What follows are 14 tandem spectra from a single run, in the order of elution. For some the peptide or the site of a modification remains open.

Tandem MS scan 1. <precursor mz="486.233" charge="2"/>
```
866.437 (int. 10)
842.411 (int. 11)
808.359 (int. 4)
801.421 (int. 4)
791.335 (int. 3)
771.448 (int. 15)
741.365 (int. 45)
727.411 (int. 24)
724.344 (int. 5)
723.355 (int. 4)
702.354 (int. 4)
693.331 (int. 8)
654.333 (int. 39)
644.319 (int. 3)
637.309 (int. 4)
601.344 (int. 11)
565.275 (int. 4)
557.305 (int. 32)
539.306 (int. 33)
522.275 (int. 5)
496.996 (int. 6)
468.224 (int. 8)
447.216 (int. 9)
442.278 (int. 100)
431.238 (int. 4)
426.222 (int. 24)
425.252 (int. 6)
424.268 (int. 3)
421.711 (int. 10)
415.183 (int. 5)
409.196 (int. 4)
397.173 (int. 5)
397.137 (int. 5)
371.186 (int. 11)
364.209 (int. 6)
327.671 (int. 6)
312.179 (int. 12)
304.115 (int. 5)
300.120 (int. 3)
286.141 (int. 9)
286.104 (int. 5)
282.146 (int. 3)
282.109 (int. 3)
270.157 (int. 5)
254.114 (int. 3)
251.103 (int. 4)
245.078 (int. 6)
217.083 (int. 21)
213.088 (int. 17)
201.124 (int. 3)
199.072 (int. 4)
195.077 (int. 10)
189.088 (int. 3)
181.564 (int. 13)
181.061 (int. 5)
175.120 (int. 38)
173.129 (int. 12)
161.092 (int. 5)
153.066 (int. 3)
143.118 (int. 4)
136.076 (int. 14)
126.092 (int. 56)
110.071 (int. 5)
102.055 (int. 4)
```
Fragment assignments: -
Assignment: no peptide assigned

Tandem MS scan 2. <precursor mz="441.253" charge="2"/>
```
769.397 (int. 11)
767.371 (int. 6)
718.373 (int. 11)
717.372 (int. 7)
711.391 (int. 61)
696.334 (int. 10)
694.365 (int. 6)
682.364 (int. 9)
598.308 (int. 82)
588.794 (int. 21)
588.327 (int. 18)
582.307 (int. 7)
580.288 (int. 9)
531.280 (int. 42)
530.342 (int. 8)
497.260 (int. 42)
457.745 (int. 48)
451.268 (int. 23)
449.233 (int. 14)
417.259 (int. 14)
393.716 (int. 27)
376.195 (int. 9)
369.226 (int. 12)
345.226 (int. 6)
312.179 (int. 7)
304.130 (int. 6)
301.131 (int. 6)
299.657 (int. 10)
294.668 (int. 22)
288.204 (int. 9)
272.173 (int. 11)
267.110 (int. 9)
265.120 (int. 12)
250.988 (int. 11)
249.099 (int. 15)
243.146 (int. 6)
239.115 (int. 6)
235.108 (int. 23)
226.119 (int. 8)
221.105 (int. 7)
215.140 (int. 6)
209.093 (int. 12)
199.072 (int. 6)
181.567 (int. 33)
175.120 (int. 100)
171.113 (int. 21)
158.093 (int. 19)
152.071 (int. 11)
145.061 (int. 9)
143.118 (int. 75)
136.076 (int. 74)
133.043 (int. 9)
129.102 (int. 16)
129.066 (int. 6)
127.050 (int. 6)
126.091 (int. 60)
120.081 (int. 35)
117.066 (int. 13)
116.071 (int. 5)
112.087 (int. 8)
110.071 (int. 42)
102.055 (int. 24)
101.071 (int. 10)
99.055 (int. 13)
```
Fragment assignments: 101.071: imm. Q, 110.071: imm. H, 112.087: imm. R-NH3, 143.118: a2+, 158.093: y1-NH3+, 171.113: b2+, 175.120: y1+, 299.657: y5++, 312.179: y2+, 497.260: y4+, 598.308: y5+, 694.365: y6-NH3+, 711.391: y6+
Assignment: GILTGQHR
How sure: 80%
Runners-up: something unlisted - 20%

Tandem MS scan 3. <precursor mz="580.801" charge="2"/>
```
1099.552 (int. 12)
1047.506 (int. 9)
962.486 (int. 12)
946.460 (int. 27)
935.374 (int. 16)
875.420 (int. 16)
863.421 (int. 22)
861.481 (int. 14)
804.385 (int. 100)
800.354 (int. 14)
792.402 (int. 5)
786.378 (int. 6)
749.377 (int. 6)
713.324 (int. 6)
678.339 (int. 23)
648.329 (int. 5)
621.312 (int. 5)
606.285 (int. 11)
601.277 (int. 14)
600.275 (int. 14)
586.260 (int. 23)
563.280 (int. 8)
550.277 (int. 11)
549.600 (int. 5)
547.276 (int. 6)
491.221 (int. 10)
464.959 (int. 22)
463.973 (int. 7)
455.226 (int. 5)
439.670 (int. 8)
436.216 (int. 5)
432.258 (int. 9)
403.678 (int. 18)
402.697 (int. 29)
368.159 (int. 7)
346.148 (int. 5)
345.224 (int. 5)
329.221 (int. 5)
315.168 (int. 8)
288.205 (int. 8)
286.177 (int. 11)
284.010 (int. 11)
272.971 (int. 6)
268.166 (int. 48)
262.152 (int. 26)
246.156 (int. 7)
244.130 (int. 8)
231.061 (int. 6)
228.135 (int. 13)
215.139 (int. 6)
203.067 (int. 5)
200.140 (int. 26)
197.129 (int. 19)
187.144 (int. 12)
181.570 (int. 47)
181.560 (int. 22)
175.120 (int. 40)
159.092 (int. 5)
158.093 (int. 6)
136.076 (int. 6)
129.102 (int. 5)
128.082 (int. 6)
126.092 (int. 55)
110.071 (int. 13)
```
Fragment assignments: 158.093: y1-NH3+, 175.120: y1+, 187.144: a2+, 197.129: b2-H2O+, 215.139: b2+, 244.130: int TAA, 268.166: b3-H2O+, 286.177: b3+, 402.697: y8++, 606.285: y6+, 786.378: y8-H2O+, 804.385: y8+, 875.420: y9+, 946.460: y10+, 1047.506: y11+
Assignment: ITAAPTGSTEGR
How sure: 95%

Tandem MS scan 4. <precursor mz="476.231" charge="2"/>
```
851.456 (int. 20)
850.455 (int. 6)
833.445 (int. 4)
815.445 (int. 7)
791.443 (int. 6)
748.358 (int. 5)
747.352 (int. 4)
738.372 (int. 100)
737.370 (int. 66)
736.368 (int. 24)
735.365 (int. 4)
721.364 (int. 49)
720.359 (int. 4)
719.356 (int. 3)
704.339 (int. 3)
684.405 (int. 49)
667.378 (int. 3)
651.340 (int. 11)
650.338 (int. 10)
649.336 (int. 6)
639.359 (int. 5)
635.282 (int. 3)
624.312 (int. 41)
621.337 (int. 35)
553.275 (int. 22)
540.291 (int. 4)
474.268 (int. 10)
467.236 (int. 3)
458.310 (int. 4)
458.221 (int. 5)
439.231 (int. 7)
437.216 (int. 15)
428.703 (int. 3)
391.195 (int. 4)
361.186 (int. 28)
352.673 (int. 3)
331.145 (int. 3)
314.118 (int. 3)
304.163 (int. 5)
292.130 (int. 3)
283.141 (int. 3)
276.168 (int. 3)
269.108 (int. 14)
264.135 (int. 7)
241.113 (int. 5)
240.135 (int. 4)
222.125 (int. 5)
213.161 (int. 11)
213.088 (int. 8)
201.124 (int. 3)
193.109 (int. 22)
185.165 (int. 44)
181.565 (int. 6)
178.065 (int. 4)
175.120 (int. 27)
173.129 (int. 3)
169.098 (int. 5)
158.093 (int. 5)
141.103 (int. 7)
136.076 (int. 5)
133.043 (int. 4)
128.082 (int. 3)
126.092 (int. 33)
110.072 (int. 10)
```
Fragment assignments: 136.076: imm. Y, 158.093: y1-NH3+, 175.120: y1+, 213.088: b2-H2O+, 276.168: y2+, 283.141: int PAN, 352.673: y6-NH3++, 361.186: y6++, 439.231: y3+, 553.275: y4+, 624.312: y5+, 704.339: y6-NH3+, 721.364: y6+
Assignment: [Acetyl]-STPANYTR
How sure: 95%

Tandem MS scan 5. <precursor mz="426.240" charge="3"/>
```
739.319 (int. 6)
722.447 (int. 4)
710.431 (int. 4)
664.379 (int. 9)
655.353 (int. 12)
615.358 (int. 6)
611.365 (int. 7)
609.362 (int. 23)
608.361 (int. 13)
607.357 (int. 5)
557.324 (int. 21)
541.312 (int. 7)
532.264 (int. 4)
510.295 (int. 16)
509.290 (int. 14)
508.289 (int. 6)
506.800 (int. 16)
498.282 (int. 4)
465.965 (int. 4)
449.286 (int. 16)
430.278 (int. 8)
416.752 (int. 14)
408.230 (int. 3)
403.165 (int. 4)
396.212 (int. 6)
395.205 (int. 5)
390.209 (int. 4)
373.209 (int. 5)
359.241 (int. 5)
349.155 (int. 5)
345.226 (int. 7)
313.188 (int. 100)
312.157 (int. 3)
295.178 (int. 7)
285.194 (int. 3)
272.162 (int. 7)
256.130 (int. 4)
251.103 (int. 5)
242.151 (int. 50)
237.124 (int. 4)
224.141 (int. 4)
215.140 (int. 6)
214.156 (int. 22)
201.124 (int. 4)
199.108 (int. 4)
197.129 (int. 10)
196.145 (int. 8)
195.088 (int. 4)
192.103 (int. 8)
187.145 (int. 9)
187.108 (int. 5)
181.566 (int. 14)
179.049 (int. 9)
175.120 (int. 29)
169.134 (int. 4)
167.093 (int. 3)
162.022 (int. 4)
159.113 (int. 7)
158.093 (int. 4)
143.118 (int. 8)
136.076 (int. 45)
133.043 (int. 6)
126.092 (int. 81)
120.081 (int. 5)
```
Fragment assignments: 126.092: imm. K(ac)-NH3, 136.076: imm. Y, 143.118: imm. K(ac), 158.093: y1-NH3+, 175.120: y1+, 237.124: a2+, 449.286: y7++, 498.282: y4-NH3+, 506.800: y8++, 557.324: y9++, 611.365: y5-NH3+, 710.431: y6-NH3+
Assignment: YTDK[Acetyl]VLSRPR
How sure: 80%
Runners-up: something unlisted - 20%

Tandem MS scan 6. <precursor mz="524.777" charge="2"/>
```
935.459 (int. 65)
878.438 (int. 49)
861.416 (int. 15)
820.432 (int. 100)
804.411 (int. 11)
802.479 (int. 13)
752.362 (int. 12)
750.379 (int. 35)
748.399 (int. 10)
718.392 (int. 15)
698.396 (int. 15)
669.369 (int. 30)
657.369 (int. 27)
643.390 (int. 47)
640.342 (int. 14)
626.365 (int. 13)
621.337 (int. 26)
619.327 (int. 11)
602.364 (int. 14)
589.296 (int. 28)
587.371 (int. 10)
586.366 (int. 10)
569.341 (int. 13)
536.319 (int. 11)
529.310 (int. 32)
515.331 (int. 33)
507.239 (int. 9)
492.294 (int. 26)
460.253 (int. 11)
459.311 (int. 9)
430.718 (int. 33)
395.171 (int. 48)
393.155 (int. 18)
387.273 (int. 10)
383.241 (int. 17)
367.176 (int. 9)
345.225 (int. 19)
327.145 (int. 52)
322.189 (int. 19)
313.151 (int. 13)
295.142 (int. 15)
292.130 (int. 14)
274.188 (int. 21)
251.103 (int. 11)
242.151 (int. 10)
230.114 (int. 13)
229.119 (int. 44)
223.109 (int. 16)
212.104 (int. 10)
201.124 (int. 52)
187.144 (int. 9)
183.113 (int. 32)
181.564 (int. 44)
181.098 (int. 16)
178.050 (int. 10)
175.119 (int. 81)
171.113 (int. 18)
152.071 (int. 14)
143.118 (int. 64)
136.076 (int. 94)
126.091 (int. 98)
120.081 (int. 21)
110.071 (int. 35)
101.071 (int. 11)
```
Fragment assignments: 101.071: imm. Q, 120.081: imm. F, 143.118: a2+, 171.113: b2+, 175.119: y1+, 322.189: y2+, 430.718: y7-H2O++, 492.294: y4+, 621.337: y5+, 750.379: y6+, 861.416: y7-NH3+, 878.438: y7+
Assignment: GIQEEGIFR
How sure: 95%

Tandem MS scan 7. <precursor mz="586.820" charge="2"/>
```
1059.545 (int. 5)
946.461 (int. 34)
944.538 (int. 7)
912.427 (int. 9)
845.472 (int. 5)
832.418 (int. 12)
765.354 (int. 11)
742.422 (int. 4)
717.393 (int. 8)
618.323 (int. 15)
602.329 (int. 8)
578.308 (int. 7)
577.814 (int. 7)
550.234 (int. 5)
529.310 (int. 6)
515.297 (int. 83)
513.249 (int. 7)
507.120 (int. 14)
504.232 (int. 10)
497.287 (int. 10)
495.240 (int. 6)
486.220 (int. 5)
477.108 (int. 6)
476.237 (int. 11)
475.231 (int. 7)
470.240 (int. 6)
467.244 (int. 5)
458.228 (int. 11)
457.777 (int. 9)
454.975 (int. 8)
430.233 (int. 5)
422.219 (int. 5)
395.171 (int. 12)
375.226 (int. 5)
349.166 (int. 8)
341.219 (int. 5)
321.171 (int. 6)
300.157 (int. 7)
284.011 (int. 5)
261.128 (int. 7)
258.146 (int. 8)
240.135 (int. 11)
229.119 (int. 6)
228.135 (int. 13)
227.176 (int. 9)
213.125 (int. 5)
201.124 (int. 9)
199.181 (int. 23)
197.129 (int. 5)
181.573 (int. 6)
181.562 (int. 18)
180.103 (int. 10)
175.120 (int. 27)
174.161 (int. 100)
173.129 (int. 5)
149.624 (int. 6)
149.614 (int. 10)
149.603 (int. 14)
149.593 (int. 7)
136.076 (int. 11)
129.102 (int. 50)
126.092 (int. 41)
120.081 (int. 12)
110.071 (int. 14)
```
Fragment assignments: 175.120: y1+, 199.181: a2+, 227.176: b2+, 341.219: b3+, 577.814: parent-H2O++, 578.308: parent-NH3++, 618.323: y5+, 717.393: y6+, 832.418: y7+, 946.461: y8+, 1059.545: y9+
Assignment: LLNDVDNLTR
How sure: 90%

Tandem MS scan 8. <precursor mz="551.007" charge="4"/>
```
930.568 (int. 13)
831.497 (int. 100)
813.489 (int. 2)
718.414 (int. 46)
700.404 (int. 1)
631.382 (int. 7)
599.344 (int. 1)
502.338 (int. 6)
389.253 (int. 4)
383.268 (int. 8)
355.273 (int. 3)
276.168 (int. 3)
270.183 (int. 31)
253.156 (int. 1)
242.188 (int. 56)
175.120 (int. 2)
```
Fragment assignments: -
Assignment: unassigned

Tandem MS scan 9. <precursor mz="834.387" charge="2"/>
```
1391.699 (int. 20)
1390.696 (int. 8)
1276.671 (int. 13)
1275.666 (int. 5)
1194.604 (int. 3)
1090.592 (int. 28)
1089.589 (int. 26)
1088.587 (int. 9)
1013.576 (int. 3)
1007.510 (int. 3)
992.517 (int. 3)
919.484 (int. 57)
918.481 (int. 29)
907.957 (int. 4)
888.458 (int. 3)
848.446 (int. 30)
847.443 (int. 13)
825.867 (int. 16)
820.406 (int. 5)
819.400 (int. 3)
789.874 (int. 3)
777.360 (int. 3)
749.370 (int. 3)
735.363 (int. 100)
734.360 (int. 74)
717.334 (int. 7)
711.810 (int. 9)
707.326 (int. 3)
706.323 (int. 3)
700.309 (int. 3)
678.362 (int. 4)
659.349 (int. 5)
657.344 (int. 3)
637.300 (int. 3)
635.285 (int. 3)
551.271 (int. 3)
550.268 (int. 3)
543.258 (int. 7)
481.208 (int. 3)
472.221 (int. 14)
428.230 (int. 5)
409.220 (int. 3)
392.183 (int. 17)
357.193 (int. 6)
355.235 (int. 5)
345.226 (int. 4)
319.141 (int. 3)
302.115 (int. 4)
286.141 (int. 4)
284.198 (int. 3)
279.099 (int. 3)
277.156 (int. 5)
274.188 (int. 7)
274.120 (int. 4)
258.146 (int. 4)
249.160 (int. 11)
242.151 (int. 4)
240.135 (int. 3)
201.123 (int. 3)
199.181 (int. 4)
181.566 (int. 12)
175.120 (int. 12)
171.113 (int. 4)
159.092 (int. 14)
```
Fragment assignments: -
Assignment: unidentified

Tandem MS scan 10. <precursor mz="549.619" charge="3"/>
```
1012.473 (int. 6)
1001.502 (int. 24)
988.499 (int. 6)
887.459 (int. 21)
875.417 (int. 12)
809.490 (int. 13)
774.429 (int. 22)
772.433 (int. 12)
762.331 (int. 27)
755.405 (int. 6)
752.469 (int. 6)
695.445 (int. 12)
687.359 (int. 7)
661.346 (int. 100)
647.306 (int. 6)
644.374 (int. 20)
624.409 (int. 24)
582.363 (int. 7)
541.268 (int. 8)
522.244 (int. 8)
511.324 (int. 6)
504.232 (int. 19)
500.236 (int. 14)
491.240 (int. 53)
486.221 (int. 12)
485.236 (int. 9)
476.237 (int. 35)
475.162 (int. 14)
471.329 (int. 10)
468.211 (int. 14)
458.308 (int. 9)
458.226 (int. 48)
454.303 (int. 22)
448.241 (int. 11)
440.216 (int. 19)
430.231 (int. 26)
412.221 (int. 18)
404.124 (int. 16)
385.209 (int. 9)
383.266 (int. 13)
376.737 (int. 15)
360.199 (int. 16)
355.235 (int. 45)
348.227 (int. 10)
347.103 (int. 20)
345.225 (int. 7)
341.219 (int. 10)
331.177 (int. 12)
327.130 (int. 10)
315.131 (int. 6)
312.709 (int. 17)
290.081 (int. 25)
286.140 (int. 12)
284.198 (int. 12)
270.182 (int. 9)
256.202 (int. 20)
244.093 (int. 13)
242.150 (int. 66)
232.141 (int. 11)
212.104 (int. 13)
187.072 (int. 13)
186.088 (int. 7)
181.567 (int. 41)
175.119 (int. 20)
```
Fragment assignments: -
Assignment: no confident match

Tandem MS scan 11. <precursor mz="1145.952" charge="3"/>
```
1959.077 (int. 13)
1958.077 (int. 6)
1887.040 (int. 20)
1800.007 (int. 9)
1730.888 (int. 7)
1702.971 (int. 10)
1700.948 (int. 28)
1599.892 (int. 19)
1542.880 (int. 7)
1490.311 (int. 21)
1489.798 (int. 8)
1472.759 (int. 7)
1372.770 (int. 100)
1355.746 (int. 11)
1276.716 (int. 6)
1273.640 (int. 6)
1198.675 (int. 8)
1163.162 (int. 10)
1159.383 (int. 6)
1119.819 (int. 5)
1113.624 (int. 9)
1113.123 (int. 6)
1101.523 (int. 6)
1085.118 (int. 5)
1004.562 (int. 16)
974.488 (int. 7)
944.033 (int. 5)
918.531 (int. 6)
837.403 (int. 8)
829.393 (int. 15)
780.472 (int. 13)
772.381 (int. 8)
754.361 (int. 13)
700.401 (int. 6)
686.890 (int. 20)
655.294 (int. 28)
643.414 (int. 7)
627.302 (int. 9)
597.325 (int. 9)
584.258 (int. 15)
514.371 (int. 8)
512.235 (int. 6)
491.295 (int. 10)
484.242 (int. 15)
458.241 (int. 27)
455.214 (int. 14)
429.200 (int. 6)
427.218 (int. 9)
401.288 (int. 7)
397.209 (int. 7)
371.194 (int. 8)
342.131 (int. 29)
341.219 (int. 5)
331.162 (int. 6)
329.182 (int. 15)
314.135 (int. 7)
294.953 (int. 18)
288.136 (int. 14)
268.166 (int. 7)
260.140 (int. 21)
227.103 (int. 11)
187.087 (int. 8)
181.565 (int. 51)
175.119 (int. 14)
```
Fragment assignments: -
Assignment: unidentified

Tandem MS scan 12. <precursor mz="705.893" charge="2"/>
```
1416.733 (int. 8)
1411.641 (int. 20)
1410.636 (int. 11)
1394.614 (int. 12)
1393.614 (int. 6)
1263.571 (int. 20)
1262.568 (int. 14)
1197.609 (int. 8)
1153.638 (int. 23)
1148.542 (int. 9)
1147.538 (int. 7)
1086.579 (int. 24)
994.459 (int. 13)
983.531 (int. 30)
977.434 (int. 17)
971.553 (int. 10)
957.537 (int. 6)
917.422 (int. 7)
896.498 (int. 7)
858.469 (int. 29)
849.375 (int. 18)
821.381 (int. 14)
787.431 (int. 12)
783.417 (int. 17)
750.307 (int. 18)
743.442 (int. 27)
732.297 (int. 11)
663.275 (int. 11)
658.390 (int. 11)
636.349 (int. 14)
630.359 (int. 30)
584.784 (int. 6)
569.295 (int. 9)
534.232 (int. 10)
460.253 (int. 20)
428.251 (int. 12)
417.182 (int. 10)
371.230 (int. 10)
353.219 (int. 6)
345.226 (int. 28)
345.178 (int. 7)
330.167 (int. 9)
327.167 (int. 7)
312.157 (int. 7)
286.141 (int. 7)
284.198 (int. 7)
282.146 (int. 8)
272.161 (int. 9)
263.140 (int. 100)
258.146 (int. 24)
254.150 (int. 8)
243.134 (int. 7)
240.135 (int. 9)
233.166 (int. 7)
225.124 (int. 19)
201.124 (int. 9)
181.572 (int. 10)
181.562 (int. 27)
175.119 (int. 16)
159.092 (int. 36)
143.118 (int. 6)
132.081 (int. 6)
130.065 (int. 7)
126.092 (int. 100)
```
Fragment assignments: -
Assignment: no peptide assigned

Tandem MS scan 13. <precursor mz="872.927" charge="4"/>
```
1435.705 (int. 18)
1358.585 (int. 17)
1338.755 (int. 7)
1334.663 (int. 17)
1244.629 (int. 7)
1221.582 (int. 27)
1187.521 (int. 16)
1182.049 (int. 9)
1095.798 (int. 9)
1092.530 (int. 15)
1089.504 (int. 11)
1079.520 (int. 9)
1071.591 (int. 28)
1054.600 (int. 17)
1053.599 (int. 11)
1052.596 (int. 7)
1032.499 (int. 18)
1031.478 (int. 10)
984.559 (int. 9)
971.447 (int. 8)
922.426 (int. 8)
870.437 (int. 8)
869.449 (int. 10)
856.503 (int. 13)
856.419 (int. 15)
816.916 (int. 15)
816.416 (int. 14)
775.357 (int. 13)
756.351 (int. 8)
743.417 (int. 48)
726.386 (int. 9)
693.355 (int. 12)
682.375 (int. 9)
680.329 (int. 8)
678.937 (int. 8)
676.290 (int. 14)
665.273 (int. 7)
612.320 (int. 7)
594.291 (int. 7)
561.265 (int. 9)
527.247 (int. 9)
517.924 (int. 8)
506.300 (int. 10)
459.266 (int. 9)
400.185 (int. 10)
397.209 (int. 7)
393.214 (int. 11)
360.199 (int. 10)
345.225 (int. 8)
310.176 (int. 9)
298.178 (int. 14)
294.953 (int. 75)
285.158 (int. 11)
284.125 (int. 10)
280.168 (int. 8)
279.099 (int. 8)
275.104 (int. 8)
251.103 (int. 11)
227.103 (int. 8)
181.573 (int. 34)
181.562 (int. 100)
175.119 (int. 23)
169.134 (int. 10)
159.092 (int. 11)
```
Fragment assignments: -
Assignment: no peptide assigned

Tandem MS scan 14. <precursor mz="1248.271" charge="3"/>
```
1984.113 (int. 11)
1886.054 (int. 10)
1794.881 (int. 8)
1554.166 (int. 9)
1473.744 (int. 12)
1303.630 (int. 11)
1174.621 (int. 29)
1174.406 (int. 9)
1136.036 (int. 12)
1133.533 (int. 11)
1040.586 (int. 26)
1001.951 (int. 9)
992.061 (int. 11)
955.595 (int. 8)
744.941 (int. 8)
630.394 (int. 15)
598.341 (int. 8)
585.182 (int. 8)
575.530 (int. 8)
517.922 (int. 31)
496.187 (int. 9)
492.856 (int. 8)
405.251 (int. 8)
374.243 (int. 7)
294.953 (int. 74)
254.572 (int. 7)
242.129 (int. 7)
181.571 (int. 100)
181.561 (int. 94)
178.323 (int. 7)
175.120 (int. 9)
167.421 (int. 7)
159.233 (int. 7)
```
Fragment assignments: -
Assignment: not identified

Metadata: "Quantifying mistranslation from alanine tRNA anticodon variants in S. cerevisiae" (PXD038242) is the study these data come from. Sample source (organism): Saccharomyces cerevisiae. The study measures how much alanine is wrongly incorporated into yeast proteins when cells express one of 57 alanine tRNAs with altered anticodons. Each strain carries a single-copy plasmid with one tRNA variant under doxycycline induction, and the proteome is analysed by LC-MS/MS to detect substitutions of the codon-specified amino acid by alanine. Conditions of this sample: material: cells; medium: medium lacking leucine and uracil. Protein cleavage by trypsin. MS/MS on Orbitrap Eclipse, fragmentation by HCD.